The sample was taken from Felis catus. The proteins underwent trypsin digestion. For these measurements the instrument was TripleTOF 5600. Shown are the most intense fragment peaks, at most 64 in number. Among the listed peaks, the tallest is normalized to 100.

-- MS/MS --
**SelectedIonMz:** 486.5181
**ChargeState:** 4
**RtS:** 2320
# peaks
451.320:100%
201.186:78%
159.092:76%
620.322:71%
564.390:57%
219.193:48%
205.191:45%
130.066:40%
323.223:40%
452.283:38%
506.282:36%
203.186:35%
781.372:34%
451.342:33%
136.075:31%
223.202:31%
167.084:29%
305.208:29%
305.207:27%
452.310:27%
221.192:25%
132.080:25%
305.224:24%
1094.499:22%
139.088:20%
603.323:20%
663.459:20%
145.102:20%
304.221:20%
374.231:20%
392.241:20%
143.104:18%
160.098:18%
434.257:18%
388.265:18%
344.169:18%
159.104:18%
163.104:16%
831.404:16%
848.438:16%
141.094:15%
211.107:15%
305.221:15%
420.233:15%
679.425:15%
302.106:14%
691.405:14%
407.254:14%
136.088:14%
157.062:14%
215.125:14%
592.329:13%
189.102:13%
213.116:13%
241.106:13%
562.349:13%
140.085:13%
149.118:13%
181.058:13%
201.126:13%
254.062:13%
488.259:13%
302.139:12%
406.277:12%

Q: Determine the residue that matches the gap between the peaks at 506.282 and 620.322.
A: A difference of 114.040 is observed; it matches asparagine (N), residue mass 114.043.

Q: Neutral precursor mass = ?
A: 1942.043 Da, found by subtracting 1.00728 from the m/z and multiplying the difference by 4.

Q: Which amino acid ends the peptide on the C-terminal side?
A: It is lysine (K).

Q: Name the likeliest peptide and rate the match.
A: (itraq8)-SNNVEMDWVLK(itraq8)
Reliability: 99%

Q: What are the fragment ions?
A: Imm-W 159.092, intact tag 305.208, b1 392.241, y1 451.320, b2 506.282, y2 564.390, a3 592.329, b3 620.322, y3 663.459, b5-NH3 831.404, b5 848.438, b7 1094.499

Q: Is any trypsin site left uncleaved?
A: Count: 0.